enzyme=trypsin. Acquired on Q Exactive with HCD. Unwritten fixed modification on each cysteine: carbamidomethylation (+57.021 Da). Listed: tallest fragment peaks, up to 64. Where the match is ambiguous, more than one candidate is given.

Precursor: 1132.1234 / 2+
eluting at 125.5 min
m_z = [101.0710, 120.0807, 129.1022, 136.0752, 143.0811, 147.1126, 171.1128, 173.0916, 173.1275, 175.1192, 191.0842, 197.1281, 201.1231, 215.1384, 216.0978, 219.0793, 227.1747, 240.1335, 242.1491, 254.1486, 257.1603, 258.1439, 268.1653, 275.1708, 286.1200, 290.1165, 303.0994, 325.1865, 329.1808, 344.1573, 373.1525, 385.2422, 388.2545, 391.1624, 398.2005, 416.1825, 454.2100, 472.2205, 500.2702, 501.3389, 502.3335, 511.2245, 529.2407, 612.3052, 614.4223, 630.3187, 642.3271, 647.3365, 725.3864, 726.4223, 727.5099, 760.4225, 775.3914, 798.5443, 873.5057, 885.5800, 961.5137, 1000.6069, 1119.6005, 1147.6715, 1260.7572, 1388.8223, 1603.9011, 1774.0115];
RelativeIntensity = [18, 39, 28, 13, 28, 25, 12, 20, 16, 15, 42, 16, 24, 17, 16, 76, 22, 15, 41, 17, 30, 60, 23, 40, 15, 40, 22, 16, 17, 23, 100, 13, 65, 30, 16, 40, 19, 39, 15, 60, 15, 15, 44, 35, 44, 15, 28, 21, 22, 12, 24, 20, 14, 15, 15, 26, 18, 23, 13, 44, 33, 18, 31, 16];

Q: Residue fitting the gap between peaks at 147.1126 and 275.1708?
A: gap=128.0582; residue=glutamine (Q); residue mass=128.0586

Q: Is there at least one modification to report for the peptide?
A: No, none.

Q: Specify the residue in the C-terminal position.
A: Lysine, symbol K.

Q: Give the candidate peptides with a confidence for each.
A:
- SMATVGLSQQLFDSALLLLQK - 0.99

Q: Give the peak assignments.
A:
147.1126: y1
275.1708: y2
388.2545: y3
501.3389: y4
614.4223: y5
727.5099: y6
798.5443: y7
885.5800: y8
1000.6069: y9
1147.6715: y10
1260.7572: y11
1388.8223: y12
1603.9011: y14
1774.0115: y16
219.0793: b2
290.1165: b3
391.1624: b4
129.1022: y1-H2O
257.1603: y2-H2O
258.1439: y2-NH3
373.1525: b4-H2O
472.2205: b5-H2O
529.2407: b6-H2O
642.3271: b7-H2O
191.0842: a2
171.1128: internal GL
173.0916: internal AT
173.1275: internal TV-CO
201.1231: internal TV
216.0978: internal SQ
227.1747: internal LL
242.1491: internal QL
329.1808: internal LSQ
344.1573: internal SQQ
385.2422: internal SALL
101.0710: Q immonium
120.0807: F immonium

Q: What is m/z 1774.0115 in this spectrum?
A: m/z 1774.0115 is y16: the last 16 residues (GLSQQLFDSALLLLQK), charge 1+.

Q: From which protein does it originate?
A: BPI fold-containing family B member 2 (BPIFB2, Q8N4F0, Homo sapiens), residues 253 to 273.

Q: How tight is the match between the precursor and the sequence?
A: m/z calculated: 1132.1220. Resulting error: +1.3 ppm.

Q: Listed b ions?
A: b2, b3 and b4.